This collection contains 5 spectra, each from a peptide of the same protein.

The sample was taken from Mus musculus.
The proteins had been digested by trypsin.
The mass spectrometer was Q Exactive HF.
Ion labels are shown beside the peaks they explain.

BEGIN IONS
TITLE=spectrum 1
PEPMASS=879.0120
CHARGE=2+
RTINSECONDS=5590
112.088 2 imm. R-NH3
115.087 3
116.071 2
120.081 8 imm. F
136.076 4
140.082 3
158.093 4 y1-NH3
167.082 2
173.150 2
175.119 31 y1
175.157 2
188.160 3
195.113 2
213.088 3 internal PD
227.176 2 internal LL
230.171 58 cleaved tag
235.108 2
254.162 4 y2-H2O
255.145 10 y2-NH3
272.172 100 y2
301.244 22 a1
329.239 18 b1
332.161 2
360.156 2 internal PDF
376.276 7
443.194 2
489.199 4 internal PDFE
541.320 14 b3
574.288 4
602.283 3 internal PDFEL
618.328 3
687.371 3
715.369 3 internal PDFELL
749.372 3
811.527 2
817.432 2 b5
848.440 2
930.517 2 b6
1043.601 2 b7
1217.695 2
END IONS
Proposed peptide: [TMT6plex]-VPDFELLLLTDPR (prob. 99%)

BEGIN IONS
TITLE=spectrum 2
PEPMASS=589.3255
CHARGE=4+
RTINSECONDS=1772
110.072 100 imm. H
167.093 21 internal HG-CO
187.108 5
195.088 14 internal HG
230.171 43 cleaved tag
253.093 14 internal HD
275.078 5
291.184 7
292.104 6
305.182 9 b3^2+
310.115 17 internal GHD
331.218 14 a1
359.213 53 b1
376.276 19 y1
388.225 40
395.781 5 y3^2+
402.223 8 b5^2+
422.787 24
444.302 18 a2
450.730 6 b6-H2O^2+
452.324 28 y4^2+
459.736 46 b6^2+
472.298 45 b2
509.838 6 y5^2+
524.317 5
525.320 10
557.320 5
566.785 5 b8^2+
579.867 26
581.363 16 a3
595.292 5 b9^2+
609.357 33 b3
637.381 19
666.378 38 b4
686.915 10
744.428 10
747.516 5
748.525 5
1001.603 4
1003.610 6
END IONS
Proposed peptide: [TMT6plex]-EIHGHDVDGM[Oxidation]DLGK[TMT6plex]K[TMT6plex] (prob. 99%)

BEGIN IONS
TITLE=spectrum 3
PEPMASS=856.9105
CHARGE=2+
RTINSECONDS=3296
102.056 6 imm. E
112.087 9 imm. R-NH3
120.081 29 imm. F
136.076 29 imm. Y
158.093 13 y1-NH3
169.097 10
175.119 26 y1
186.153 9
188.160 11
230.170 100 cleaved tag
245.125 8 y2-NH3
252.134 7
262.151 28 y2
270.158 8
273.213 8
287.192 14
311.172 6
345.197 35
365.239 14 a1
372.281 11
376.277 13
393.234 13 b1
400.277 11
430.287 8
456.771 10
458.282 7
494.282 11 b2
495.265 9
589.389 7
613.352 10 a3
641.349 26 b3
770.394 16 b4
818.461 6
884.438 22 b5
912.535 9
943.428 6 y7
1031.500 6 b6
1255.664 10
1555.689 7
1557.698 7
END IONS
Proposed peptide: [TMT6plex]-YTFENFQYESR (prob. 99%)

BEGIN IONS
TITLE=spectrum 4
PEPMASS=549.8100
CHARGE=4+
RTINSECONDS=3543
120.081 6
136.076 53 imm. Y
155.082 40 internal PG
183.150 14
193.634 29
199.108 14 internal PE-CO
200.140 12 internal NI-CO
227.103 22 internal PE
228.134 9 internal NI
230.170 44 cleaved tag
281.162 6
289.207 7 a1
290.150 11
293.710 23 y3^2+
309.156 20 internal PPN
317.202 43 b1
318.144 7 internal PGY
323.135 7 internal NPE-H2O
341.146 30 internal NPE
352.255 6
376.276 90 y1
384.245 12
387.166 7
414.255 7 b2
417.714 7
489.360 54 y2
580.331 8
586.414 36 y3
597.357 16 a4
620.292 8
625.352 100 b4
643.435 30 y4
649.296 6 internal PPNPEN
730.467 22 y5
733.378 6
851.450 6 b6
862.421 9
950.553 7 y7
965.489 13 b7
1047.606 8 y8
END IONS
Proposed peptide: [TMT6plex]-SPPNPENIAPGYSGPLK[TMT6plex] (prob. 99%)

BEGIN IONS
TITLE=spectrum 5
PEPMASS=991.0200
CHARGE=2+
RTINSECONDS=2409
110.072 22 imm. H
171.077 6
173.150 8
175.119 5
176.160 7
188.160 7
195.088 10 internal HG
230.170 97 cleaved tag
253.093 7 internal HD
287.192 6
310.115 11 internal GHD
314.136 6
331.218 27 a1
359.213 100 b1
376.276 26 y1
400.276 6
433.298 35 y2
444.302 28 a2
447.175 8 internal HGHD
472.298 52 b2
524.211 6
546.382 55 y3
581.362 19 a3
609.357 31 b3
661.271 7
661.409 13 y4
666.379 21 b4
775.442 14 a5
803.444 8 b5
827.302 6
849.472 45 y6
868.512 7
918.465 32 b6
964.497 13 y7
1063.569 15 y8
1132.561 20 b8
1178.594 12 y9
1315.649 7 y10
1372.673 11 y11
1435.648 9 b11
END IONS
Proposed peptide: [TMT6plex]-EIHGHDVDGMDLGK[TMT6plex] (prob. 99%)

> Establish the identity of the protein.
Myozenin-2 (Myoz2, Q9JJW5).

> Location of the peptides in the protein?
EIHGHDVDGMDLGK (21-34), EIHGHDVDGMDLGKK (21-35), YTFENFQYESR (68-78), SPPNPENIAPGYSGPLK (116-132), VPDFELLLLTDPR (206-218).

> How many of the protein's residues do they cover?
In residues: 56 of 264, or 21%.